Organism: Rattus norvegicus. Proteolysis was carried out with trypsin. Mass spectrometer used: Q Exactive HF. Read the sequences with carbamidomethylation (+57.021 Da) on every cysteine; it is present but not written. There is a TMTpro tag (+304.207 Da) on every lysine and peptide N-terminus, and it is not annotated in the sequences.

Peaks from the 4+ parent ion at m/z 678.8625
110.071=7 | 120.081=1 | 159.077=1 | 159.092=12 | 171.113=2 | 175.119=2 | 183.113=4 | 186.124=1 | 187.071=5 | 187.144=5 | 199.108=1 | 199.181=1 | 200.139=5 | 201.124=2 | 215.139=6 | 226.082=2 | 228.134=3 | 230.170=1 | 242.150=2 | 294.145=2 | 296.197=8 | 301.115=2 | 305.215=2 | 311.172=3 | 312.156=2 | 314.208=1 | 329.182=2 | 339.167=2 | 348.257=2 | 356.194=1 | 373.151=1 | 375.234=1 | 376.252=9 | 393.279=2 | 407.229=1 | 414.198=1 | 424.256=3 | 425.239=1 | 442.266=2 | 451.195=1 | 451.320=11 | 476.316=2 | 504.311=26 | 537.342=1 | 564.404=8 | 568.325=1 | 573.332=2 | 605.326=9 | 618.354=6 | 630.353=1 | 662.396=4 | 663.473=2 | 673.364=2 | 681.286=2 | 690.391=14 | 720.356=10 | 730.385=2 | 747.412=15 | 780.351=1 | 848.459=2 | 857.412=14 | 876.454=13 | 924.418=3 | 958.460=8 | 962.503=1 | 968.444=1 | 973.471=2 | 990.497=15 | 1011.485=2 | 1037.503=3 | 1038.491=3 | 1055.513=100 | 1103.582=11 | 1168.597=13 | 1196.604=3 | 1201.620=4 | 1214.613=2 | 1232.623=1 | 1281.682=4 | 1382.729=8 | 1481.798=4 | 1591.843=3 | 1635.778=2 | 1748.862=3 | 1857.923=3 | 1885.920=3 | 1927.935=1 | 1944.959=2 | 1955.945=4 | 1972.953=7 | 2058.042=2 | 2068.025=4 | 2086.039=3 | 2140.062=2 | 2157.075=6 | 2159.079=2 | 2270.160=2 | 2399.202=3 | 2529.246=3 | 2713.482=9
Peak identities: y1 = 175.12, y3 = 375.23, y5 = 605.33, y6 = 720.36, y7 = 857.41, y8 = 958.46, y9 = 1055.51, y10 = 1168.60, y11 = 1281.68, y12 = 1382.73, y13 = 1481.80, b1 = 376.25, b2 = 504.31, b3 = 690.39, b4 = 747.41, b5 = 876.45, b6 = 990.50, b7 = 1103.58, y9-H2O = 1037.50, y9-NH3 = 1038.49, y14-H2O = 1591.84, b3-NH3 = 673.36, b4-NH3 = 730.39, b6-NH3 = 973.47, b8-NH3 = 1214.61, a1 = 348.26, a2 = 476.32, a3 = 662.40, a5 = 848.46, a6 = 962.50, GE-CO internal = 159.08, PT-CO internal = 171.11, VT-H2O internal = 183.11, GE internal = 187.07, TL-CO internal = 187.14, PT internal = 199.11, NL-CO internal = 200.14, VT internal = 201.12, TL internal = 215.14, NL internal = 228.13, LQ internal = 242.15, VTL-H2O internal = 296.20, GEN internal = 301.12, QVT-H2O internal = 311.17, VTL internal = 314.21, QVT internal = 329.18, NLQ internal = 356.19, WGE internal = 373.15, GENL internal = 414.20, LQVT internal = 442.27, PTHD internal = 451.20, PTHDTE internal = 681.29, immonium H = 110.07, immonium W = 159.09, whole tag = 305.22
First choice: AQWGENLQVTLIPTHDTEVTR 99%
PTMs: only the fixed ones; Error: +0.2 ppm; Explained intensity: 75%; Backbone bonds with an ion: 18 of 20; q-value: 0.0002; Source protein: Microtubule-associated protein 1A (Map1a, P34926); Position in protein: 2716-2736; Taxon: Rattus norvegicus; Neutral mass: 2711.421 Da; Residues the ladder does not order: T17-E18, V19-T20